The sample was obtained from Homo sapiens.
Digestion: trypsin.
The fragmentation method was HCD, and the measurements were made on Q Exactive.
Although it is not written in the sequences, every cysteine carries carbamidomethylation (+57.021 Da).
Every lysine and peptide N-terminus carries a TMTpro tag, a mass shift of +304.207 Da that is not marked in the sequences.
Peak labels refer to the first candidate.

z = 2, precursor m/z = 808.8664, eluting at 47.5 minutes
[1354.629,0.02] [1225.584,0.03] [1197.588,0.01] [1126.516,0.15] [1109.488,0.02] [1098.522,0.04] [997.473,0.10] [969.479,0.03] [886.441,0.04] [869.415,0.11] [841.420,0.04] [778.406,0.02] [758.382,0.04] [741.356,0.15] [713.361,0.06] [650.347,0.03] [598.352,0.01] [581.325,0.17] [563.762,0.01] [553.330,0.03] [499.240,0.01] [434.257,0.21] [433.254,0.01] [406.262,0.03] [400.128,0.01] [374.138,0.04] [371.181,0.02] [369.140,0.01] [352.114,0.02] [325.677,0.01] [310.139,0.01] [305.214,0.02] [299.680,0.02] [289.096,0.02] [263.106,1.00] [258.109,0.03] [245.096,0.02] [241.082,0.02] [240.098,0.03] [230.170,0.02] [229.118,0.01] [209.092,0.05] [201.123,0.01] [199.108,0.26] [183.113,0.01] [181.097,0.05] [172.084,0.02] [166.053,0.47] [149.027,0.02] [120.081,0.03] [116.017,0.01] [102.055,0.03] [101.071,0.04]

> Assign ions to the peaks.
- y1, 166.05
- y2, 263.11
- b1, 434.26
- b2, 581.33
- b3, 741.36
- b4, 869.42
- b5, 997.47
- b6, 1126.52
- b7, 1225.58
- b8, 1354.63
- y2-CH4SO, 199.11
- y2-H2O, 245.10
- y3-H2O, 374.14
- b6-NH3, 1109.49
- a1, 406.26
- a2, 553.33
- a3, 713.36
- a4, 841.42
- a5, 969.48
- a6, 1098.52
- a7, 1197.59
- int. EV-CO, 201.12
- int. EV, 229.12
- int. QE-H2O, 240.10
- int. QE, 258.11
- int. CQ, 289.10
- Imm-Q, 101.07
- Imm-E, 102.06
- Imm-F, 120.08
- cleaved tag, 305.21

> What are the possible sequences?
EFCQQEVEPM[+15.9949]
Estimated probability: 0.99
Not ruled out: none close

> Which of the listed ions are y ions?
y1 and y2.

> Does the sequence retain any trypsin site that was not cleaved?
No site was missed.

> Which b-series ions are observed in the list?
b1, b2, b3, b4, b5, b6, b7 and b8.

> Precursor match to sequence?
Calculated m/z: 808.8664; error: 0.0 ppm.